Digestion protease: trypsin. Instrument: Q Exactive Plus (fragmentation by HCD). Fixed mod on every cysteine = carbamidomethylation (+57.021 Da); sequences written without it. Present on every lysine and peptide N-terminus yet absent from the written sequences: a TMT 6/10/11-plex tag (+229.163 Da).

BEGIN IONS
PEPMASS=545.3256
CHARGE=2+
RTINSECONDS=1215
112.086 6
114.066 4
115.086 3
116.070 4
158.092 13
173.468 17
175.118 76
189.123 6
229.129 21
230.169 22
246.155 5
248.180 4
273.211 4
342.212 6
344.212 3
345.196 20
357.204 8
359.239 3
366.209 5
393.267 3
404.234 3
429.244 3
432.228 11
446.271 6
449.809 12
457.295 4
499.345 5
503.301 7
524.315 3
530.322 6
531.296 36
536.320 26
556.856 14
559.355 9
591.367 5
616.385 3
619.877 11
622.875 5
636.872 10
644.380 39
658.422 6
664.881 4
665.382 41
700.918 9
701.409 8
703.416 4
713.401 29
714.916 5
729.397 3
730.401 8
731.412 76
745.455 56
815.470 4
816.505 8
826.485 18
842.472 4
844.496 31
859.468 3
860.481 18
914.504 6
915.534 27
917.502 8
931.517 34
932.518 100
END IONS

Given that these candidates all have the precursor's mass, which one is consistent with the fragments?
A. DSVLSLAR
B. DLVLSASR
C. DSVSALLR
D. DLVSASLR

Candidate A, DSVLSLAR. Matched b and y fragment ions: 14 for A, 4 for B, 8 for C and 6 for D.

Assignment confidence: firm
Ions assigned: {"112.09": "Imm-R-NH3", "158.09": "y1-NH3+", "175.12": "y1+", "229.13": "y2-NH3+", "230.17": "cleaved tag", "246.16": "y2+", "342.21": "y3-NH3+", "345.20": "b1+", "359.24": "y3+", "404.23": "a2+", "429.24": "y4-NH3+", "432.23": "b2+", "446.27": "y4+", "503.30": "a3+", "531.30": "b3+", "536.32": "precursor-H2O++", "559.36": "y5+", "616.39": "a4+", "644.38": "b4+", "658.42": "y6+", "703.42": "a5+", "713.40": "b5-H2O+", "731.41": "b5+", "745.46": "y7+", "816.51": "a6+", "826.49": "b6-H2O+", "844.50": "b6+", "915.53": "b7+"}